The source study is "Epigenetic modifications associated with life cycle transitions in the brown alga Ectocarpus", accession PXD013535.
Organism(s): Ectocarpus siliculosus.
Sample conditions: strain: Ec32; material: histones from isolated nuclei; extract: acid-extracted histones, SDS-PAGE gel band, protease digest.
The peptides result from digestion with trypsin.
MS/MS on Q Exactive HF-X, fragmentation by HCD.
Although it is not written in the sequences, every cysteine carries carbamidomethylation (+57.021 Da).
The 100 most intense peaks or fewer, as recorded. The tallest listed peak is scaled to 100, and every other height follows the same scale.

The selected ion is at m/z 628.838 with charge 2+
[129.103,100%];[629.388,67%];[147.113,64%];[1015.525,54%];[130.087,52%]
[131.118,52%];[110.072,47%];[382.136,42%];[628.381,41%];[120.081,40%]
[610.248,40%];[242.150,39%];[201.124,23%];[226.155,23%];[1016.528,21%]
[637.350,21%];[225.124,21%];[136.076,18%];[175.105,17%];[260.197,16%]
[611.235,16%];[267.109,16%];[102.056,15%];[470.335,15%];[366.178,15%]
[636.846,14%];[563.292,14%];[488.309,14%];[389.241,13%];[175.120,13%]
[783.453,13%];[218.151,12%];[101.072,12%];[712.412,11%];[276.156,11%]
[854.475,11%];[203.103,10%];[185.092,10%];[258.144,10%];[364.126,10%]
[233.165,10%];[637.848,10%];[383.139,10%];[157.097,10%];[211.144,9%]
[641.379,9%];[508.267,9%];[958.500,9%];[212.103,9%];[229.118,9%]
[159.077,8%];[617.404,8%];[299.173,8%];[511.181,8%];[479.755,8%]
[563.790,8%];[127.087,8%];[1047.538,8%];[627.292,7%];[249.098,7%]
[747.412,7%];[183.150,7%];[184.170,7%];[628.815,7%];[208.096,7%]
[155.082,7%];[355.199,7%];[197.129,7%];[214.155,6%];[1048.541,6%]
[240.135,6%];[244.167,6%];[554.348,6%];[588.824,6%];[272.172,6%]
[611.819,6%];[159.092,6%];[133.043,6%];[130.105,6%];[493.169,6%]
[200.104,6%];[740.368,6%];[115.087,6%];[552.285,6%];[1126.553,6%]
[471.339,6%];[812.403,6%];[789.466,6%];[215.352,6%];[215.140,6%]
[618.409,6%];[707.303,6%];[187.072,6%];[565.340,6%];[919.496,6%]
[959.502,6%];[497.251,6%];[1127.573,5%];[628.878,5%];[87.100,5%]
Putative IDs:
1) LQGPNCVVLEK [high, 99%]
Formula: C54H93N15O17S
Calculated monoisotopic mass: 1255.6595 Da
Matched intensity: 35%
Cleavages seen: 7 of 10
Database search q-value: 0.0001
Precursor neutral mass: 1255.661 Da
Order taken from the database: L1-Q2, P4-N5, C6-V7
Marked peaks: 129.10 y1-H2O+, 147.11 y1+, 1015.53 y9+, 130.09 y1-NH3+, 242.15 b2+, 1016.53 y9+ isotope, 225.12 b2-NH3+, 102.06 immonium E, 563.29 y10-H2O++, 488.31 y4+, 389.24 y3+, 101.07 immonium Q, 276.16 y2+, 258.14 y2-H2O+, 508.27 y9++, 958.50 y8+, 299.17 b3+, 479.76 y8++, 563.79 y10-H2O++ isotope, 747.41 y6+, 214.16 a2+, 133.04 immonium C(cam), 130.11 y1-H2O+ isotope, 1126.55 y10-NH3+, 959.50 y8+ isotope
Another precursor seems to contribute: VEHEDPKEEGDFPLIK (3+), giving 229.12 b2+, 260.20 y2+, 366.18 b3+, 470.34 y4+, 610.25 b5+, 617.40 y5+, 707.30 b6+, 1047.54 y9+